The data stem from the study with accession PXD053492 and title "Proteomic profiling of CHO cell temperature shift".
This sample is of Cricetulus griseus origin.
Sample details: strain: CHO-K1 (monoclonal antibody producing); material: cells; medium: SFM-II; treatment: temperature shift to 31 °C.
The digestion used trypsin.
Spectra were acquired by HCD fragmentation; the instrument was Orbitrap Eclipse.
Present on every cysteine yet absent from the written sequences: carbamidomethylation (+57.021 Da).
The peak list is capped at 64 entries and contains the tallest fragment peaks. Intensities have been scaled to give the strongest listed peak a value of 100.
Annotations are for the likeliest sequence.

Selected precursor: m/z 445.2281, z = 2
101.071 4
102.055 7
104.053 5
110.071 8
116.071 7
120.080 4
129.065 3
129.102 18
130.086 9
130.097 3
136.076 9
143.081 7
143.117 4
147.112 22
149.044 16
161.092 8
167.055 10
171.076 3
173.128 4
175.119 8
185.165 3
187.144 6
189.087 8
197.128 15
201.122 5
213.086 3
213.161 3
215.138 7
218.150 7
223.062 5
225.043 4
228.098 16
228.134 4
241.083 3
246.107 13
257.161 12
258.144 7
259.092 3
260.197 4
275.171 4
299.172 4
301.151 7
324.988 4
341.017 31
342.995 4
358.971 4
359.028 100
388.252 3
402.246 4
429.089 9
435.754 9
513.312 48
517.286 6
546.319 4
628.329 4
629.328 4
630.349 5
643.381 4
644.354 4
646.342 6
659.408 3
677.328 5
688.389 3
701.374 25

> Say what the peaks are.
[(175.119, "y1 +R"), (513.312, "y5"), (257.161, "y5^2"), (644.354, "y6 +M"), (701.374, "y7 +G"), (189.087, "b2 +ST"), (246.107, "b3 +G"), (171.076, "b2-18"), (228.098, "b3-18"), (161.092, "a2"), (104.053, "M immonium")]

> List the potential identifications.
STGMPAAVR
Estimated confidence: 0.95
Also possible: none

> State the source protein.
Protein transport protein Sec24D isoform X2 (Sec24d, A0A9J7FAJ7), residues 885 to 893; it is shared, with other genes numbering 2.

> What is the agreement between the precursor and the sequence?
The deviation from the calculated m/z of 445.2316 is -8.0 ppm.

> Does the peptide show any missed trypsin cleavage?
Zero.